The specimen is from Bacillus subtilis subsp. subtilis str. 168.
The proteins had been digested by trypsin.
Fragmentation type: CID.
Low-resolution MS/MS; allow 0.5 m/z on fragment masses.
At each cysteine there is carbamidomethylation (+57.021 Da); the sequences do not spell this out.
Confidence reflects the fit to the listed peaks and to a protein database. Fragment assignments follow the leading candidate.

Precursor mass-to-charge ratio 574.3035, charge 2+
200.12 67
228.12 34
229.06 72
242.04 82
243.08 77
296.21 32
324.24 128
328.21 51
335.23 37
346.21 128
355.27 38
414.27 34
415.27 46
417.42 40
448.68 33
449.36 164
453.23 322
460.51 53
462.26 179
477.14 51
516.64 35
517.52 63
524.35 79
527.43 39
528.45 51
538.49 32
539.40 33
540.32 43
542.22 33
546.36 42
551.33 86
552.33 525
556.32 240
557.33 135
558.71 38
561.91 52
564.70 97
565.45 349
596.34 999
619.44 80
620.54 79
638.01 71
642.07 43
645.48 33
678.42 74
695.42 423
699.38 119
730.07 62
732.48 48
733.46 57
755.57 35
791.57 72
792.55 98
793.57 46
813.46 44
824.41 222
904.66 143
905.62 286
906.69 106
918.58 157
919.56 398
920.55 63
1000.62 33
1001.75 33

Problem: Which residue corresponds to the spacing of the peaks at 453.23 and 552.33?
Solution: The spacing of 99.10 matches valine (V), whose residue mass is 99.07.

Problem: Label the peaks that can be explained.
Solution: 335.23 = y3 +STK; 449.36 = y4 +N; 596.34 = y5 +F; 695.42 = y6 +V; 824.41 = y7 +E; 462.26 = y8(2+) +V; 324.24 = b3 +(pyro)-QIV; 453.23 = b4 +E; 552.33 = b5 +V; 699.38 = b6 +F; 813.46 = b7 +N; 678.42 = y6-NH3; 296.21 = a3; 524.35 = a5; 565.45 = precursor-H2O(2+)

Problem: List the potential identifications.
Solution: (pyro)-QIVEVFNSTK
Confidence: 0.99

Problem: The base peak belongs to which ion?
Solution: The peak at m/z 596.34 belongs to y5, i.e. the last 5 residues (FNSTK), charge 1+.

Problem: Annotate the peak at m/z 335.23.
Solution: m/z 335.23 = y3; the last 3 residues (STK), charge 1+.

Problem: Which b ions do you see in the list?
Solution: b3, b4, b5, b6 and b7.